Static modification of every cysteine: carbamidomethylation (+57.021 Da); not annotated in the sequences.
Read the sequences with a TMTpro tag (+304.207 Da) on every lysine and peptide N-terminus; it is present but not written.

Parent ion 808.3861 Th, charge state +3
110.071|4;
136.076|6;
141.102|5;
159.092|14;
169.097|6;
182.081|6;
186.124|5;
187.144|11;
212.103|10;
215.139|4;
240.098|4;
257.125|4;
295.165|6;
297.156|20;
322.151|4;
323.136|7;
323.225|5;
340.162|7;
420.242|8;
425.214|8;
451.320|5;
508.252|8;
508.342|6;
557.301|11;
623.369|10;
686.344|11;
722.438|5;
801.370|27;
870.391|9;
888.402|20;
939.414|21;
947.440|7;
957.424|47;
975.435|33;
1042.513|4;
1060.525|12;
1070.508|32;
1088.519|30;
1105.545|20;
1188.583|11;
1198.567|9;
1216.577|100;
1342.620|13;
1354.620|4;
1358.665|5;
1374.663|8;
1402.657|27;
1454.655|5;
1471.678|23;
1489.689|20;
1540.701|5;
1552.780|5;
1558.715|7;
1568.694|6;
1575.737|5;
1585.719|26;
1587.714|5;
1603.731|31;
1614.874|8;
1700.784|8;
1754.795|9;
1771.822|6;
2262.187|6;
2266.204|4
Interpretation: DHEDSSLQWSNPAQQTLY, high
Modifications: only the fixed ones
Calculated mass: 2422.1362 Da
Error: +0.1 ppm
Matched intensity: 77%
Bond coverage: 15 of 17
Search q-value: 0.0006
From protein: Cell adhesion molecule 3 (Cadm3, Q1WIM3)
Taxon: Rattus norvegicus
Observed mass: 2422.136 Da
Peptide ends: one end was not made by the enzyme
Fragment assignments: b8 (1216.58) | b6-H2O (957.42) | b6 (975.44) | b7-H2O (1070.51) | b11 (1603.73) | b7 (1088.52) | b9 (1402.66) | b4 (801.37) | b11-H2O (1585.72) | b10-H2O (1471.68) | internal PAQ (297.16) | b5 (888.40) | b10 (1489.69) | W immonium (159.09) | a7 (1060.53) | a8 (1188.58) | internal TL-CO (187.14) | b2 (557.30) | b3 (686.34) | internal NP (212.10) | b8-H2O (1198.57) | b5-H2O (870.39) | b13-NH3 (1754.80) | a9 (1374.66) | b1 (420.24) | b12 (1700.78) | internal PAQQ (425.21) | a6 (947.44) | internal PA (169.10) | Y immonium (136.08) | y2 (295.17) | y1 (182.08) | b13 (1771.82) | a11 (1575.74) | internal PA-CO (141.10) | internal QQ (257.13) | internal TL (215.14) | H immonium (110.07)

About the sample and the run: The sample was taken from Rattus norvegicus. The peptides result from digestion with trypsin. Instrument: Q Exactive HF.